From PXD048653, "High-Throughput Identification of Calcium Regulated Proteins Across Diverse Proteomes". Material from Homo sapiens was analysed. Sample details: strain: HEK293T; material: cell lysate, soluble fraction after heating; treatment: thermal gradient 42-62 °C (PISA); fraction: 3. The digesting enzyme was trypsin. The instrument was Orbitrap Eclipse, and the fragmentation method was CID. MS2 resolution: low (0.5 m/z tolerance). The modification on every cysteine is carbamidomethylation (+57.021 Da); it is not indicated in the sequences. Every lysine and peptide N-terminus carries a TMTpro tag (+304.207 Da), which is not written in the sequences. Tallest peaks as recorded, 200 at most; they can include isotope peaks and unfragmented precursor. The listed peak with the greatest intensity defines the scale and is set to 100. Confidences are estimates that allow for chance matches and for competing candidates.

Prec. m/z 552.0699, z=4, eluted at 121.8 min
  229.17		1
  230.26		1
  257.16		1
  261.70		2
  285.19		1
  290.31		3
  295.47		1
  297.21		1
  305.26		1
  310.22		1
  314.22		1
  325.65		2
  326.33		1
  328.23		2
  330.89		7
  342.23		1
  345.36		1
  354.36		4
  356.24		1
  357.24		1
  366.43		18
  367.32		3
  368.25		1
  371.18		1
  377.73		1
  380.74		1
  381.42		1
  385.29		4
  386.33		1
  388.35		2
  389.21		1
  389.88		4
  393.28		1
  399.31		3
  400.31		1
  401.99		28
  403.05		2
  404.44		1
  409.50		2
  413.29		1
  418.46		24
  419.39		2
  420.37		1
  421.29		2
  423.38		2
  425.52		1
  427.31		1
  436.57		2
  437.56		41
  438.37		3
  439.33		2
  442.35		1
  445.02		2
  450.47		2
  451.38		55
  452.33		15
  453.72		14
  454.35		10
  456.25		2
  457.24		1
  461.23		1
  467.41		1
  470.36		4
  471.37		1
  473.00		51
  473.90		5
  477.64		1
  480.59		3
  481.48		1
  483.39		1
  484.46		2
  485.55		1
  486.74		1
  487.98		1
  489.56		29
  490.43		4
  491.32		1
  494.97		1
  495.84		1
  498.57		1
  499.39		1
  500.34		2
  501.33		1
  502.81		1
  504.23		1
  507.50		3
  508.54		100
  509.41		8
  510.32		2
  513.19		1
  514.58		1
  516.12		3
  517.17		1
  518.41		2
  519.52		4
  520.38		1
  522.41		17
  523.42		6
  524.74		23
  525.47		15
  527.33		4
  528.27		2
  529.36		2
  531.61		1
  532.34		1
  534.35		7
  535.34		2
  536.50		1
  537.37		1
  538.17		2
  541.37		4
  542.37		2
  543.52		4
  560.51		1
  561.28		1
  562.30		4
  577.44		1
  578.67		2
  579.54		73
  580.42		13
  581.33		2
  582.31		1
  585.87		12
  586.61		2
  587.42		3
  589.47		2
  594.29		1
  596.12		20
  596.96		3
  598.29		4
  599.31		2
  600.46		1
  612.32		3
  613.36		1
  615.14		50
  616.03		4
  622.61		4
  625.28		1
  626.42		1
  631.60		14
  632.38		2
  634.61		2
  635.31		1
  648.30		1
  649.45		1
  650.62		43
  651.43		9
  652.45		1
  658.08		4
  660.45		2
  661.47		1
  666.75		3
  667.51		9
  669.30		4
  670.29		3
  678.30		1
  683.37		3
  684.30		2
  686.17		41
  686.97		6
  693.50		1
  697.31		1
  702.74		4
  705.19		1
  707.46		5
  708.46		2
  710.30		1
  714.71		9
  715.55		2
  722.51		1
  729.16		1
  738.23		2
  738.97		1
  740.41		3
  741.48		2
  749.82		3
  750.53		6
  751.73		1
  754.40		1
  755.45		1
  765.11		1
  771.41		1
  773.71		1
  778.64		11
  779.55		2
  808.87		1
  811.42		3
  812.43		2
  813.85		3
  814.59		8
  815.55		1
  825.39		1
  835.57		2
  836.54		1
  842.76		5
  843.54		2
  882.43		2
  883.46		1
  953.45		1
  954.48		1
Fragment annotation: b10++ 508.54, y3 579.54, y1 451.38, b9++ 473.00, b13++ 615.14, y4 or b14++ 650.62, b8++ 437.56, b15++ 686.17, y9++ 489.56, b7++ 401.99, y7++ 418.46, y12++ 596.12, b6++ 366.43, y2 522.41, y1 M+1 452.33, y13++ 631.60, y3 M+1 580.42, y6 778.64, b16++ 714.71, y2 M+1 523.42, b4 589.47, y6 M+1 779.55, b5 660.45, b5 M+1 661.47
Top hit: AAAAAAAAAAAAAAAGAGAGAK 0.99
Chemical formula: C82[13C]14H163N25[15N]4O29
Monoisotopic mass: 2204.2523 Da
Intensity explained: 61%
Bond coverage: 13 of 21
Protein match: Solute carrier family 12 member 2 (SLC12A2, P55011)
Protein positions: 93-114
Taxon: Homo sapiens
Measured neutral mass: 2204.250 Da
Order not shown by the fragments: A1-A4, A17-A19